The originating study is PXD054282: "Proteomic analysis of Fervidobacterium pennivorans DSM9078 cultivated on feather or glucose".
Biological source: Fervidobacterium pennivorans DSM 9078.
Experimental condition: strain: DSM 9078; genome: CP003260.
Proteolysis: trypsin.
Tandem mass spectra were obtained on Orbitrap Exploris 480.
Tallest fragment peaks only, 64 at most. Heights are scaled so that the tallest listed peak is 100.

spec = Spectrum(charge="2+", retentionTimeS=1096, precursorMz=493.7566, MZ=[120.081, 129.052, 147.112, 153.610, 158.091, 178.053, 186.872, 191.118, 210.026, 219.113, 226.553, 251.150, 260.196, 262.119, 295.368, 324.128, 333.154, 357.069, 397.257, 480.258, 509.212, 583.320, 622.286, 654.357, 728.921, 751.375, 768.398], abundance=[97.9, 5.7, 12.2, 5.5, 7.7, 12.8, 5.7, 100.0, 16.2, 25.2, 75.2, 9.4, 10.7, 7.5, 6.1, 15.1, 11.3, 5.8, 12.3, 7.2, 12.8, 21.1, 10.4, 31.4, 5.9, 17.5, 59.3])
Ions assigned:
m/z 147.112: y1
m/z 260.196: y2
m/z 397.257: y3
m/z 583.320: y5
m/z 654.357: y6
m/z 768.398: y7
m/z 219.113: b2
m/z 333.154: b3
m/z 751.375: y7-17
m/z 191.118: a2
m/z 251.150: int(HI)
m/z 262.119: int(FN)
m/z 324.128: int(GEH)
m/z 120.081: immonium F
First choice: AFNAGEHIK 0.99
Mods: none; Matched intensity: 71%; From protein: Carbohydrate-binding domain-containing protein (Ferpe_1456, H9UDD2); Precursor neutral mass: 985.499 Da; Order not shown by the fragments: A1-F2, G5-E6